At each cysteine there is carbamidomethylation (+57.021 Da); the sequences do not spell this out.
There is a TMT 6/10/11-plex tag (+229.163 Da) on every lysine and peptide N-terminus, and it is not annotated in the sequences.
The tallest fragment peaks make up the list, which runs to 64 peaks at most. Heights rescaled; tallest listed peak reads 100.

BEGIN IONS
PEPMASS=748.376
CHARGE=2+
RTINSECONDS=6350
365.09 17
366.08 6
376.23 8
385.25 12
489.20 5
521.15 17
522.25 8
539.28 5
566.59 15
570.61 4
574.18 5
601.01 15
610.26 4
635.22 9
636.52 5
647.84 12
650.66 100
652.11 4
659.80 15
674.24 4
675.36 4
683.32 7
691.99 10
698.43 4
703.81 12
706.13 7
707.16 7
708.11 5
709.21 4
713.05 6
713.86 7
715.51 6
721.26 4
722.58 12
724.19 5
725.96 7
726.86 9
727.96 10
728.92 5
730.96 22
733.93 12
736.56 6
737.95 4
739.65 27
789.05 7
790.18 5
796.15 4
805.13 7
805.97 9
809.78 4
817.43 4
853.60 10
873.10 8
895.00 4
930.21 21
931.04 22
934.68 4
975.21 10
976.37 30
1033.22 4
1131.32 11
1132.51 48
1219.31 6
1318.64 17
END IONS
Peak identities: none made
Suggested sequence: no reliable match

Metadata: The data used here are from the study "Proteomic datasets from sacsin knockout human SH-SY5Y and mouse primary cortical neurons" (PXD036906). The sample was prepared from Mus musculus. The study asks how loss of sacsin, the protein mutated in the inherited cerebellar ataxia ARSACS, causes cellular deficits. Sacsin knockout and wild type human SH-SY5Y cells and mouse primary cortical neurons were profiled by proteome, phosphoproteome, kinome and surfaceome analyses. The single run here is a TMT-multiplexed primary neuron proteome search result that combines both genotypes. Cleavage enzyme: trypsin. Peptides were fragmented with CID. MS2 resolution: low (0.5 m/z tolerance).